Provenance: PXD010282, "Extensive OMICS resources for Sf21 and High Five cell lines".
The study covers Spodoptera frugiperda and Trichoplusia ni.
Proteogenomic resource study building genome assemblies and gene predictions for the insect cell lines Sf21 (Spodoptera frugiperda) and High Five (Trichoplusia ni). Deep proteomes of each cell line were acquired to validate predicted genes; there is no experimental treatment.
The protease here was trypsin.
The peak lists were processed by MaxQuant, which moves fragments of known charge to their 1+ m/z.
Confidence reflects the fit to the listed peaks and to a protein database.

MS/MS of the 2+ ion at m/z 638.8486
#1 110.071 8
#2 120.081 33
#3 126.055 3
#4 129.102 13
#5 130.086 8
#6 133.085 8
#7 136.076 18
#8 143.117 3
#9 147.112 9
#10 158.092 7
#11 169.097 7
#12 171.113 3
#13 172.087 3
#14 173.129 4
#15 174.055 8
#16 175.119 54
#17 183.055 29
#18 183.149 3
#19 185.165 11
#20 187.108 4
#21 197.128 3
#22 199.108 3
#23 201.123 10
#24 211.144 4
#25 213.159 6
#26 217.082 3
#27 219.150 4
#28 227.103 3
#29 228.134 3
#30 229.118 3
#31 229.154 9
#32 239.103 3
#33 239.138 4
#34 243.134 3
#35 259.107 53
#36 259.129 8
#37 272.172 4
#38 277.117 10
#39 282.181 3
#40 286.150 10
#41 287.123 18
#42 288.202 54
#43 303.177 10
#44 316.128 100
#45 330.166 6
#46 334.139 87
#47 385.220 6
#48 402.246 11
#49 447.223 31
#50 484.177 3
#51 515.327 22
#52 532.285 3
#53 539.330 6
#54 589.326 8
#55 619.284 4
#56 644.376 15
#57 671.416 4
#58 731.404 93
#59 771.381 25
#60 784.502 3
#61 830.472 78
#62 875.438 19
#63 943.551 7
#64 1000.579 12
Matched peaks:
y1: 175.119
y2: 303.177
y3: 402.246
y4: 515.327
y5: 644.376
y6: 731.404
y7: 830.472
y8: 943.551
y9: 1000.579
b2: 277.117
b3: 334.139
b4: 447.223
y1-NH3: 158.092
y2-NH3: 286.150
y3-NH3: 385.220
b2-H2O: 259.107
b3-H2O: 316.128
internal GL-CO: 143.117
internal VS-H2O: 169.097
internal GL: 171.113
internal LV-CO: 185.165
internal VS: 187.108
internal LV: 213.159
internal SE: 217.082
internal VQ: 228.134
internal EI: 243.134
internal SEI: 330.166
F immonium: 120.081
Best candidate: [Formyl]-FTGLVSEIVQR
Assignment confidence: probable, 90%
Next best: none found
PTMs: formylation on the N-terminus | Molecular formula: C57H93N15O18 | Monoisotopic mass: 1275.6823 Da | Mass error: +0.3 ppm | Explained intensity: 68% | Neutral mass: 1275.683 Da